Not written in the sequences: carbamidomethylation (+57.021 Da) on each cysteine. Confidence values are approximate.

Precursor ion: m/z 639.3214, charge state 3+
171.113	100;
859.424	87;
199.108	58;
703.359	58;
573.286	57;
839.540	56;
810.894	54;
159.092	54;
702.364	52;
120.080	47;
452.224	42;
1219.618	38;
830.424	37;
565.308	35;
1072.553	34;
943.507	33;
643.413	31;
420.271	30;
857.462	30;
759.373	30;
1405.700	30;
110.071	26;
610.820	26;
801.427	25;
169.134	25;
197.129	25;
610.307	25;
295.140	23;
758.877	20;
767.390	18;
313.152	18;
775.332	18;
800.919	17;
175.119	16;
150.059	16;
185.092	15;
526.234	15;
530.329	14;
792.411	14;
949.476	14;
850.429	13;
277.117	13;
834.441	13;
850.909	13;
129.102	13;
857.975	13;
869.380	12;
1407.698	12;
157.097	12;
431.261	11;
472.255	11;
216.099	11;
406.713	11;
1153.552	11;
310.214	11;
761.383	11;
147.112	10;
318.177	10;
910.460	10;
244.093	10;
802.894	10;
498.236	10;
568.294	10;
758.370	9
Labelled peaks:
ion	m/z
imm(H)	110.071
imm(F)	120.080
int. PS-CO	157.097
imm(W)	159.092
a2	171.113
y1	175.119
int. PS	185.092
b2	199.108
int. SQ	216.099
int. FE	277.117
int. PSQ-H2O	295.140
int. PSQ	313.152
y3	452.224
y7++	472.255
y4	565.308
y13+++	573.286
y9++	610.307
y5	702.364
y10++	703.359
y11-H2O++	758.370
y11-NH3++	758.877
y11-NH3++ 13C	759.373
y11++	767.390
y12++	810.894
y6	830.424
y13-H2O++	850.429
y13-NH3++	850.909
y13++	859.424
y7	943.507
y8	1072.553
y9	1219.618
y10	1405.700
Leading candidate: PTPSQWFEIQHIYNR 99%
Modified residues: none
Calculated monoisotopic mass: 1914.9377 Da
Precursor mass error: +2.4 ppm
Intensity explained: 67%
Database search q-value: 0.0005
Neutral mass: 1914.942 Da
Cleavage: one end was not made by the enzyme
Order not shown by the fragments: P1-T2, Y13-N14

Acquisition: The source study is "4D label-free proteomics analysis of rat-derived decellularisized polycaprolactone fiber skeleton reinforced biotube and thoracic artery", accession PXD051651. The specimen is from Rattus norvegicus. Conditions of this sample: material: decellularized polycaprolactone fiber reinforced biotube. Protein digestion was performed with trypsin. The fragmentation method was HCD, and the measurements were made on Orbitrap Fusion.